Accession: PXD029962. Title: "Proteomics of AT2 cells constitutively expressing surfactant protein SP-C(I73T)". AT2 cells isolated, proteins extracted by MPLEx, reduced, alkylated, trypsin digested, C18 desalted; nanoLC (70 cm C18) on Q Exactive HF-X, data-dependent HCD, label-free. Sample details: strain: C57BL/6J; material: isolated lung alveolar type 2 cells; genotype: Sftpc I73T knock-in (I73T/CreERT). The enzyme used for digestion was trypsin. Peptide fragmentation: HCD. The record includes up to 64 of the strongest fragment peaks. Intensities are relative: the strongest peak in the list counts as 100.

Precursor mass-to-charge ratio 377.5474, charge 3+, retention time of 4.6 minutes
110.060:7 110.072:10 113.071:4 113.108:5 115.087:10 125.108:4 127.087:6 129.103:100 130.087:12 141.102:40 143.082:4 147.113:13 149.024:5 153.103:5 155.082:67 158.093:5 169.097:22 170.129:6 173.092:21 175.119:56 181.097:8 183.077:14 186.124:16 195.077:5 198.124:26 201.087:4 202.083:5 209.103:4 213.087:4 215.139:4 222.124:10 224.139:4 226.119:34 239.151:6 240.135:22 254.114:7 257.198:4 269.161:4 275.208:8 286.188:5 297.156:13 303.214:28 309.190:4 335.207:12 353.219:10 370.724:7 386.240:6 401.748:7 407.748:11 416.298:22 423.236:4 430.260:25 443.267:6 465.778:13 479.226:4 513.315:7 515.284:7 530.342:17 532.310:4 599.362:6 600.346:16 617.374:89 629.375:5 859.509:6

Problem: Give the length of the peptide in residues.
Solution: Number of residues: 10.

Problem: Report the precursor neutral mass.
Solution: The calculation (m/z − 1.00728) × 3 returns 1129.620 Da.

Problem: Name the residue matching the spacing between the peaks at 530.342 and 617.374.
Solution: Subtraction gives 87.032, which matches the residue mass of serine (S) (87.032).

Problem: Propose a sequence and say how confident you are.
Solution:
- EAAGK[+57.0215]SNLKR	good

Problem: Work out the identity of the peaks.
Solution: y5+ = 617.37, y1+ = 175.12, y2+ = 303.21, y7++ = 430.26, y3+ = 416.30, a2+ = 173.09, y4+ = 530.34, y5-NH3+ = 600.35, b2-H2O+ = 183.08, y8++ = 465.78, b3-H2O+ = 254.11, y4-NH3+ = 513.32, y6++ = 401.75, y5-H2O+ = 599.36, y7+ = 859.51, y1-NH3+ = 158.09, y2-NH3+ = 286.19, b2+ = 201.09, y5++ = 309.19